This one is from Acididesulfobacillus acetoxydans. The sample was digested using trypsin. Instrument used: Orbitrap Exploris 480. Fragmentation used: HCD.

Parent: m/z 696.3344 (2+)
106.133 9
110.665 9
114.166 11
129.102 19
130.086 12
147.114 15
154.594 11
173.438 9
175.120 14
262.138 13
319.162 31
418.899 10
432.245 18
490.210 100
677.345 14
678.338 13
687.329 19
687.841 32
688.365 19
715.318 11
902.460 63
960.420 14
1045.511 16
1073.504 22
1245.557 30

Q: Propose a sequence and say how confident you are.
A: MRSDPQTGSLGDK
Conf.: confident

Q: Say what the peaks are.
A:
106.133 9 n/a
110.665 9 n/a
114.166 11 n/a
129.102 19 y1-H2O
130.086 12 y1-NH3
147.114 15 y1
154.594 11 n/a
173.438 9 n/a
175.120 14 n/a
262.138 13 y2
319.162 31 y3
418.899 10 n/a
432.245 18 y4
490.210 100 b4
677.345 14 y7
678.338 13 n/a
687.329 19 prec-H2O++
687.841 32 n/a
688.365 19 n/a
715.318 11 b6
902.460 63 y9
960.420 14 b9
1045.511 16 a10
1073.504 22 b10
1245.557 30 b12